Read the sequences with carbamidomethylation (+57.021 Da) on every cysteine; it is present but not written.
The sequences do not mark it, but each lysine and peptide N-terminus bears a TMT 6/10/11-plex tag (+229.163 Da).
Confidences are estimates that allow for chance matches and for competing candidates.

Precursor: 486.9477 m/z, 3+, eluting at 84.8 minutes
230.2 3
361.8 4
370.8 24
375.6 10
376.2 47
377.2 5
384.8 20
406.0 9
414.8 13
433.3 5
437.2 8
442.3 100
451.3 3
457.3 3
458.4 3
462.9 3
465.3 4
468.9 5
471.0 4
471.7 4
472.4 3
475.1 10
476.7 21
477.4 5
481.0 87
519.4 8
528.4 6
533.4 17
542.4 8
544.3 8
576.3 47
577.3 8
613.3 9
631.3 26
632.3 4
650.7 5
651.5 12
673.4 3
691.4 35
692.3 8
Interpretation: NLSSHDSIK
Posterior probability: 99%
Mods: only the fixed ones; Calculated mass: 1457.8244 Da; Explained intensity: 78%; Protein match: Catenin delta 1 (Ctnnd1, A0ABK0LIE1); Location: 478-486; Taxon: Rattus norvegicus; Precursor neutral mass: 1457.821 Da; Order taken from the database: N1-L2, S7-I8
Peak identities: 376.2 y1, 377.2 y1 M+1, 384.8 b5^2, 414.8 y5^2, 442.3 b6^2, 457.3 b2, 458.4 y6^2, 476.7 b7-H2O^2, 481.0 prec-H2O^3, 533.4 b8-H2O^2, 542.4 b8^2, 544.3 b3, 576.3 y3, 577.3 y3 M+1, 613.3 b4-H2O, 631.3 b4, 632.3 b4 M+1, 673.4 y4-H2O, 691.4 y4, 692.3 y4 M+1

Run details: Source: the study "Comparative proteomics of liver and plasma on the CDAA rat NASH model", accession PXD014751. This sample is of Rattus norvegicus origin. Experimental condition: strain: Han Wistar (RjHan:WI); time: 12 weeks on diet; diet: CDAA and CSAA animals mixed in one TMT plex. The sample was digested using trypsin. Fragmentation by CID; spectra measured on Orbitrap Fusion Lumos. Expect fragment mass errors of up to 0.5 m/z.